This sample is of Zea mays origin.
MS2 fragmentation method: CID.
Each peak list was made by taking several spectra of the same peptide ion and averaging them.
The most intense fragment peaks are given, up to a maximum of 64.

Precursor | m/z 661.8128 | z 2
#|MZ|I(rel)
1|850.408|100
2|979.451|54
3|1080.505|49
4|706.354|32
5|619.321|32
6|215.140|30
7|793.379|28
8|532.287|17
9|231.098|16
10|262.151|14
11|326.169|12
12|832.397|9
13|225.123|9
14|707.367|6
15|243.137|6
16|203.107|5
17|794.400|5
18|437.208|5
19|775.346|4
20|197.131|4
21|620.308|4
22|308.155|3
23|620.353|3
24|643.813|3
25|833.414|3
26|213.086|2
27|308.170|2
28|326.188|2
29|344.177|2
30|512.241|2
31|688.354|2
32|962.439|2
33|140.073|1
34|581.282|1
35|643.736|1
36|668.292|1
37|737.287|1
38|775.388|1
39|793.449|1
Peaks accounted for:
203.107: int TE-CO
213.086: int TE-H2O
215.140: a2
225.123: b2-H2O
231.098: int TE
243.137: b2
262.151: y2
326.169: b3-H2O
344.177: b3
512.241: b5-H2O
532.287: y5
619.321: y6
688.354: y7-H2O
706.354: y7
707.367: y7 iso1
775.388: y8-H2O
793.379: y8
832.397: y9-H2O
833.414: y9-H2O iso1
850.408: y9
962.439: b10
979.451: y10
1080.505: y11
Match: ELTEGSSSGNVSR
Chance of being right: 99%
Other possibilities: none found
Modified residues: none
Molecular formula: C51H87N17O24
Cleavages seen: 9 of 12
Residues whose order the peaks leave open: E1-L2, G9-N10, S12-R13